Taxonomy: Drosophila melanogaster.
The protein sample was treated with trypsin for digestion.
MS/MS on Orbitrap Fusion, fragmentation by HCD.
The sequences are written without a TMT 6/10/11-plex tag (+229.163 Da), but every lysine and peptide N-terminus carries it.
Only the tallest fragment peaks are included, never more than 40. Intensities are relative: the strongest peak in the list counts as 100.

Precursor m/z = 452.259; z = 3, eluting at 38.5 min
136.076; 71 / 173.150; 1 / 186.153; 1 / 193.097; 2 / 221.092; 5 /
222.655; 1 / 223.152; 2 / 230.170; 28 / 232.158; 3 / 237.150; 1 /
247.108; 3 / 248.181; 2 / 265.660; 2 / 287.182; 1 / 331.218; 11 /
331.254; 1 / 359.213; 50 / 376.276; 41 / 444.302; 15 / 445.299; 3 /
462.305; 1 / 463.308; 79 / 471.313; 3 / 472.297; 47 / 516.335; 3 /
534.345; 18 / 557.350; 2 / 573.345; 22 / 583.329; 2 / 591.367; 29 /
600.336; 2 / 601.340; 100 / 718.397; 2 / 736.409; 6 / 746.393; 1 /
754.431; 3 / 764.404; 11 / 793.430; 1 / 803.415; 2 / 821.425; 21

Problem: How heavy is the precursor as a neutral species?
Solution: The neutral mass is 1353.755 Da, from (m/z − 1.00728) × 3.

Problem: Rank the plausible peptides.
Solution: EIEYGASK
Probability correct: 0.99

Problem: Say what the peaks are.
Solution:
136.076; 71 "immonium Y" / 173.150; 1 "?" / 186.153; 1 "?" / 193.097; 2 "YG-28 internal" / 221.092; 5 "YG internal" /
222.655; 1 "?" / 223.152; 2 "y(2)-18^2+" / 230.170; 28 "tag ion" / 232.158; 3 "y(2)^2+" / 237.150; 1 "?" /
247.108; 3 "?" / 248.181; 2 "?" / 265.660; 2 "?" / 287.182; 1 "y(4)-18^2+" / 331.218; 11 "a(1)" /
331.254; 1 "?" / 359.213; 50 "b(1)" / 376.276; 41 "y(1)" / 444.302; 15 "a(2)" / 445.299; 3 "y(2)-18" /
462.305; 1 "?" / 463.308; 79 "y(2)" / 471.313; 3 "?" / 472.297; 47 "b(2)" / 516.335; 3 "y(3)-18" /
534.345; 18 "y(3)" / 557.350; 2 "?" / 573.345; 22 "a(3)" / 583.329; 2 "b(3)-18" / 591.367; 29 "y(4)" /
600.336; 2 "?" / 601.340; 100 "b(3)" / 718.397; 2 "?" / 736.409; 6 "a(4)" / 746.393; 1 "b(4)-18" /
754.431; 3 "y(5)" / 764.404; 11 "b(4)" / 793.430; 1 "a(5)" / 803.415; 2 "b(5)-18" / 821.425; 21 "b(5)"

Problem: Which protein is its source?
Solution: Cuticular protein 97Eb (Cpr97Eb, Q9VB81), residues 81 to 88.

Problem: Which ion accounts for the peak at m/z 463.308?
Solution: The peak at m/z 463.308 belongs to y(2), i.e. the last 2 residues (SK), charge 1+.

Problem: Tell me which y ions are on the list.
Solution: y1, y2, y3, y4 and y5.

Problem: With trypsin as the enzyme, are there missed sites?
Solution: No.